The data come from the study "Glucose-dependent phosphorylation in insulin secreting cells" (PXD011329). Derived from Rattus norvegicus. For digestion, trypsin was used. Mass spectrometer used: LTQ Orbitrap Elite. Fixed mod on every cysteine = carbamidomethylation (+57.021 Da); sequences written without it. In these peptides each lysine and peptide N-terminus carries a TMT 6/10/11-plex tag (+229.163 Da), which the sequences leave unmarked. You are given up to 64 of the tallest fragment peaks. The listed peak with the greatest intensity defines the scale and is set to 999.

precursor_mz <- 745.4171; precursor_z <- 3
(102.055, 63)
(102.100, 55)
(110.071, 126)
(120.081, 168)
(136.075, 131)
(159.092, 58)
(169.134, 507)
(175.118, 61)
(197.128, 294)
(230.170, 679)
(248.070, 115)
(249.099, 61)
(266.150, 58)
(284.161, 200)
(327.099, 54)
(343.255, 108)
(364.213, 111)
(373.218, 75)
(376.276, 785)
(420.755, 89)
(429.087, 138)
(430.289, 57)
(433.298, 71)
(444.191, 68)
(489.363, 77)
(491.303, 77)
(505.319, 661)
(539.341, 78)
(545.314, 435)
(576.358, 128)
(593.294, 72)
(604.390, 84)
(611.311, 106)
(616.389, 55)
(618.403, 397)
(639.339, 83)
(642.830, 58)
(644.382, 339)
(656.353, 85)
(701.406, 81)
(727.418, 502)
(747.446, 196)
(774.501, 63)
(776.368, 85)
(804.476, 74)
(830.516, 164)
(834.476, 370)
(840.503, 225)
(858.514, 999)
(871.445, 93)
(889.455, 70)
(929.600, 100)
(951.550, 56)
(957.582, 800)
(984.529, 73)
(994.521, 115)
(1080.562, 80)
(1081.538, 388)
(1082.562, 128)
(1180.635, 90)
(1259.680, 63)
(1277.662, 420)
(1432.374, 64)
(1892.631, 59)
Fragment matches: y1 +K at 376.276, y2 +E at 505.319, y3 +L at 618.403, y4 +E at 747.446, y5 +S at 834.476, y7 +SC at 1081.538, y9 +PV at 1277.662, y9++ at 639.339, b1 +L at 343.255, b2 +S at 430.289, b3 +D at 545.314, b4 +V at 644.382, b6 +TL at 858.514, b7 +V at 957.582, b5-H2O at 727.418, b6-H2O at 840.503, a4 at 616.389, a6 at 830.516, internal VP-CO at 169.134, internal VP at 197.128, internal SC at 248.070, internal PVS-H2O at 266.150, internal PVS at 284.161, internal PVSC at 444.191, immonium E at 102.055, tag ion at 230.170
Match: LSDVTLVPVSCSELEK
Match confidence: 99%
Modified residues: only the fixed ones | Monoisotopic mass: 2233.2281 Da | Precursor error: +0.6 ppm | Intensity explained: 73% | Bond coverage: 12 of 15 | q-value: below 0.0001 | From protein: Putative hydrolase DDAH2 (Ddah2, Q6MG60) | Observed mass: 2233.229 Da